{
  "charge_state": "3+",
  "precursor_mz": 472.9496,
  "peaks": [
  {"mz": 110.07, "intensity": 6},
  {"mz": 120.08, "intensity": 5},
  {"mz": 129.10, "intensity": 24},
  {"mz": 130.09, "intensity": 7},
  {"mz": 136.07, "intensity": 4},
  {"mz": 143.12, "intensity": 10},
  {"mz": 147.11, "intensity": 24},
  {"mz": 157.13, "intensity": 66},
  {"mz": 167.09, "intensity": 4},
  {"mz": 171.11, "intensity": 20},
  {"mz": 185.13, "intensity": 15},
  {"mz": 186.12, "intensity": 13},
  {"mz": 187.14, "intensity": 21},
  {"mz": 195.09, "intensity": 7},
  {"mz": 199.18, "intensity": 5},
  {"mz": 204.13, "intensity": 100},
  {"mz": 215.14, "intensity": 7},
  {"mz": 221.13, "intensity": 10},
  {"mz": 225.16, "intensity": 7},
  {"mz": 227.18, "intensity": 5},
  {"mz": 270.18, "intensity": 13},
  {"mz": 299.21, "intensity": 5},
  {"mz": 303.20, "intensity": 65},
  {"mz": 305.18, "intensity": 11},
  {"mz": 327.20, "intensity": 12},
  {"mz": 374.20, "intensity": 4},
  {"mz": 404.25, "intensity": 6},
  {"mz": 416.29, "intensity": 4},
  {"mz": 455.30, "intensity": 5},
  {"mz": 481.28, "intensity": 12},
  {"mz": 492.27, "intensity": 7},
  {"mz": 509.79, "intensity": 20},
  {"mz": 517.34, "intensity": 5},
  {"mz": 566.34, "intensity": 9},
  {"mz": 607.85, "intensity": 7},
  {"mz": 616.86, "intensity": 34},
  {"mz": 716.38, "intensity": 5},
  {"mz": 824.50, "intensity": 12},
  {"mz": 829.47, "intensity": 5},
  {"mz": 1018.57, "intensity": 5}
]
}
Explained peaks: 147.11 is y1+ | 305.18 is y3+ | 404.25 is y4+ | 517.34 is y5+ | 824.50 is y8+ | 481.28 is y9++ | 509.79 is y10++ | 566.34 is y11++ | 616.86 is y12++ | 185.13 is b2+ | 129.10 is y1-H2O+ | 130.09 is y1-NH3+ | 607.85 is y12-H2O++ | 157.13 is a2+ | 270.18 is internal LVG | 110.07 is imm. H
Peptide: AITLGHGHILVGTK [98%]
Modifications: none; Explained intensity: 45%; Species: Mus musculus; Measured neutral mass: 1415.827 Da; Order taken from the database: A1-I2, G7-I9, G12-T13

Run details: Organism of origin: Mus musculus. Sample details: material: brain. Protein digestion was performed with trypsin. The measurements were made on Q Exactive.